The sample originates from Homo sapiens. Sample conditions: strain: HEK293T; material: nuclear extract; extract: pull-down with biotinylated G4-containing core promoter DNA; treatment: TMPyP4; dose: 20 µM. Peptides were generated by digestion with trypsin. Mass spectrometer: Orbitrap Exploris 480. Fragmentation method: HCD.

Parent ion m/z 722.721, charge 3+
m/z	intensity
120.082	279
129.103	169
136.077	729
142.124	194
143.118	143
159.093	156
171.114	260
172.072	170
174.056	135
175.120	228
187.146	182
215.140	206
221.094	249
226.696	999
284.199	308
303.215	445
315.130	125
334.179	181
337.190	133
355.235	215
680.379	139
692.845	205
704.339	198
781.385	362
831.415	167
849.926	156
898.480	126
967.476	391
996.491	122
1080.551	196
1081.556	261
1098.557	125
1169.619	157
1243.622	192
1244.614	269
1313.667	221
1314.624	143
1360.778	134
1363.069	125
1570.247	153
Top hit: AVLALGGSLAGSAAEASHLVTDR
How sure: 90%
Other candidates: none in contention
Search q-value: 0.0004
Protein: Mediator of DNA damage checkpoint protein 1 (MDC1, Q14676)
Order taken from the database: A1-V2, G6-L9, G11-S12, A14-E15, A16-D22
Fragment ions: [(284.199, "b3+"), (1081.556, "y10-NH3+"), (171.114, "b2+"), (175.120, "y1+"), (1313.667, "y13+"), (355.235, "b4+"), (692.845, "y14++"), (1080.551, "y10-H2O+"), (1169.619, "y11+"), (849.926, "y18++"), (143.118, "a2+"), (898.480, "y8+"), (1098.557, "y10+")]